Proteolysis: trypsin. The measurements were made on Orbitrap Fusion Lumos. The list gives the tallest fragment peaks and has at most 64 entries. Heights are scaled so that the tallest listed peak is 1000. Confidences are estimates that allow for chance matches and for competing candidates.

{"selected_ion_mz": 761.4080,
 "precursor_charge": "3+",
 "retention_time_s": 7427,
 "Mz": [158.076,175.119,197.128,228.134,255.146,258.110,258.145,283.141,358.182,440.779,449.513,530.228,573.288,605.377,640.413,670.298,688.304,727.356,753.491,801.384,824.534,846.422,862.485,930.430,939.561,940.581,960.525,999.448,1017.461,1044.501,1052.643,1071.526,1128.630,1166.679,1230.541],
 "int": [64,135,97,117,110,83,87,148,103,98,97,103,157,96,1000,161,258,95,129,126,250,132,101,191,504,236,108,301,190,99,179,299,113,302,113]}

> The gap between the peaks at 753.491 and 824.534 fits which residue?
The gap is 71.043, which matches alanine (A), residue mass 71.037.

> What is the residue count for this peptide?
22 amino acid residues.

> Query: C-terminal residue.
R, that is, arginine.

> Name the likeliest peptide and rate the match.
HFSSAGTIESVNLDAIPLAIAR
Assignment confidence: almost certain, 99%

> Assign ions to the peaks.
175.119 y1, 228.134 int NL, 640.413 y6, 670.298 b7-H2O, 688.304 b7, 753.491 y7, 801.384 b8, 824.534 y8, 930.430 b9, 939.561 y9, 999.448 b10-H2O, 1017.461 b10, 1052.643 y10, 1166.679 y11

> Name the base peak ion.
For m/z 640.413, the assignment is y6: the last 6 residues (PLAIAR), charge 1+.

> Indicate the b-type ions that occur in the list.
b7, b8, b9 and b10.

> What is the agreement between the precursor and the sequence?
Calculation gives m/z 761.4095, hence an error of -2.0 ppm.

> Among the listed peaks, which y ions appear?
y1, y6, y7, y8, y9, y10 and y11.